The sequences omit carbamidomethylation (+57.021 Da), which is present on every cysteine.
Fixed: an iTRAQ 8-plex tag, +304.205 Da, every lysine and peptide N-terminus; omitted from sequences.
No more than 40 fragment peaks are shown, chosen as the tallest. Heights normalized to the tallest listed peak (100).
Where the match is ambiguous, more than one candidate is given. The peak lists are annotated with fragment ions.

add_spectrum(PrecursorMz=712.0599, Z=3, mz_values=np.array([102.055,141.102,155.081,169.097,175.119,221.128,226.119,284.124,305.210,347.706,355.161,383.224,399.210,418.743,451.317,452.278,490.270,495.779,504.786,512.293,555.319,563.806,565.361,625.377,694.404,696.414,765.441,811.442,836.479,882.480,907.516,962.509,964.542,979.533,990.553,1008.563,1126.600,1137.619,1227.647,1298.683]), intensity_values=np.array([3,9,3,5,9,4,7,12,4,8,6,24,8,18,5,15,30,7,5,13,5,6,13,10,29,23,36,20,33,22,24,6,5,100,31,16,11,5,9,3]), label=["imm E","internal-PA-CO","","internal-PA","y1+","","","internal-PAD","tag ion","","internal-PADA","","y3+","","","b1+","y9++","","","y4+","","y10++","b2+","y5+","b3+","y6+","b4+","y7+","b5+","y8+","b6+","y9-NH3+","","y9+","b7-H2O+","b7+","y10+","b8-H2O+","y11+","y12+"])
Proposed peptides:
* FLEAAATFPADALLSHR: high
Elemental formula: C91[13C]7H152N25[15N]O27
Explained intensity: 85%
Bonds covered: 15 of 16
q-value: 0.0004
Order not shown by the fragments: S15-H16

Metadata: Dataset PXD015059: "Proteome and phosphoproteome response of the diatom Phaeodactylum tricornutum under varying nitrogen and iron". Organism: Phaeodactylum tricornutum. Protein cleavage by trypsin. Acquisition instrument: LTQ Orbitrap Velos.